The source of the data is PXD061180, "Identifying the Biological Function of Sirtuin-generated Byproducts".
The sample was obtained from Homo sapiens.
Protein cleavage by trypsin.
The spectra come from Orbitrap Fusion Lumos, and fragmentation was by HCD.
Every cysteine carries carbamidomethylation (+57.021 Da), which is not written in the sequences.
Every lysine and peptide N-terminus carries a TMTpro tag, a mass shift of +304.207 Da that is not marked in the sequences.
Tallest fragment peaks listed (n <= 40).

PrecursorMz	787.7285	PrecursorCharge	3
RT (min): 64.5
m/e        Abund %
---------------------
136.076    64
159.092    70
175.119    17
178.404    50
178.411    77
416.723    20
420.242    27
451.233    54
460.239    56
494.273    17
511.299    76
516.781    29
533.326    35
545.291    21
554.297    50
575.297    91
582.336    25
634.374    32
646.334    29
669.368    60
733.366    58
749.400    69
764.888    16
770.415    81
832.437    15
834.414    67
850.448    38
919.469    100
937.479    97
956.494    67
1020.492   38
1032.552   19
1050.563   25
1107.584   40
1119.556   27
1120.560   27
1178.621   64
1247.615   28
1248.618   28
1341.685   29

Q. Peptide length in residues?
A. Residue count: 19.

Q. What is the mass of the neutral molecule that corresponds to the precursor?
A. (m/z − 1.00728) × 3 = 2360.164 Da.

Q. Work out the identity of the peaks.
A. y1 +R (175.119); y5 (575.297); y6 +A (646.334); y7 +S (733.366); y8 +T (834.414); y9 +W (1020.492); b1 +D (420.242); b2 +I (533.326); b3 +T (634.374); b4 +D (749.400); b5 +T (850.448); b6 +S (937.479); b7 +I (1050.563); b8 +G (1107.584); b9 +A (1178.621); b10 +Y (1341.685); y5-CH4SO (511.299); y6-CH4SO (582.336); y7-CH4SO (669.368); y8-CH4SO (770.415); y9-CH4SO (956.494); y10-CH4SO (1119.556); y12-CH4SO (1247.615); b5-H2O (832.437); b6-H2O (919.469); b7-H2O (1032.552); immonium Y (136.076); immonium W (159.092); y10-CH4SO iso1 (1120.560); y12-CH4SO iso1 (1248.618)

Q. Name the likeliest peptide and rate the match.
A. DITDTSIGAYWTSAPGM(ox)VR
Match probability: 99%

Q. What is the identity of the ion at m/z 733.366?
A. Ion: y7. m/z: 733.366. Corresponds to the last 7 residues (SAPGMVR), charge 1+.